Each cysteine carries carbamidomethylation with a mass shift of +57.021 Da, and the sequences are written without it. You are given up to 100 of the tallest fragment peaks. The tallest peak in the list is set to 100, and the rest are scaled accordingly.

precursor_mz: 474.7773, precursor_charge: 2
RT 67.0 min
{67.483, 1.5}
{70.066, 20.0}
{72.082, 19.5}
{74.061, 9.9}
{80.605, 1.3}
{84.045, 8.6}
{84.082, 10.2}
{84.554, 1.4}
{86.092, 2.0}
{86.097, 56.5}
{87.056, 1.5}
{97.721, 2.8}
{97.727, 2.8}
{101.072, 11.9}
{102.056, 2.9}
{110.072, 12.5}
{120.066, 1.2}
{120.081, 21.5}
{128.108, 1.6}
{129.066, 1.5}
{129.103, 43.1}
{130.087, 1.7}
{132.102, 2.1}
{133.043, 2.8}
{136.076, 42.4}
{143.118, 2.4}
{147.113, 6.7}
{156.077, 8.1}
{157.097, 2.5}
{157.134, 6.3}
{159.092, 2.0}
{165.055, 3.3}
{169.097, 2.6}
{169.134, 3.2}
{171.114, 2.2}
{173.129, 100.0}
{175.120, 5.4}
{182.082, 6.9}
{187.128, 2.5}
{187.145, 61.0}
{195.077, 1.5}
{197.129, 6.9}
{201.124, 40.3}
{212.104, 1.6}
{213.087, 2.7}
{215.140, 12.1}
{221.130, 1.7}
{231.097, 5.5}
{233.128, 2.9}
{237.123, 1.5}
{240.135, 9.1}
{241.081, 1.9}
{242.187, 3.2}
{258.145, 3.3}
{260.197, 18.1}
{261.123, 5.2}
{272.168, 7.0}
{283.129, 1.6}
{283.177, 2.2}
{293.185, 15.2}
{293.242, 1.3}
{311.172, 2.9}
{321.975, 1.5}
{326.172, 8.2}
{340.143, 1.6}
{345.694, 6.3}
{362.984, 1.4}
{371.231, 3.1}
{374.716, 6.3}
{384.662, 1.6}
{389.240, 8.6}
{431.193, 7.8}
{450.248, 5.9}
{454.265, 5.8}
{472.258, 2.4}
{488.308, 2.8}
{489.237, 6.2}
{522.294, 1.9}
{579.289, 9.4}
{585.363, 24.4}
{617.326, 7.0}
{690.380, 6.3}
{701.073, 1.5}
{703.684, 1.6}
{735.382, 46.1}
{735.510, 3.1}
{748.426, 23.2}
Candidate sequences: {"TVYPVEKL": "confident"}
Molecular formula: C45H73N9O13; Theoretical neutral mass: 947.5328 Da; Matched intensity: 56%; Termini: one end was not made by the enzyme; Residues the ladder does not order: T1-V2
Explained peaks: 132.10: y1+ | 260.20: y2+ | 389.24: y3+ | 488.31: y4+ | 585.36: y5+ | 293.19: y5++ | 748.43: y6+ | 374.72: y6++ | 201.12: b2+ | 242.19: y2-H2O+ | 371.23: y3-H2O+ | 74.06: a1+ | 173.13: a2+ | 169.13: PV-CO internal | 197.13: PV internal | 233.13: YP-CO internal | 240.14: EK-H2O internal | 258.15: EK internal | 261.12: YP internal | 326.17: PVE internal | 454.27: PVEK internal | 489.24: YPVE internal | 70.07: Imm-P | 72.08: Imm-V | 84.05: Imm-E-H2O | 84.08: Imm-K-NH3 | 86.10: Imm-L/I | 102.06: Imm-E | 136.08: Imm-Y

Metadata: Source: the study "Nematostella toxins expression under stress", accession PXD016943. organism=Nematostella vectensis. Recorded for this sample: material: whole polyps (3 females pooled); strain: North Carolina population; treatment: control (20 °C, normal conditions). Proteolytic enzyme: trypsin. The mass spectrometer used was Q Exactive, with HCD as the fragmentation method.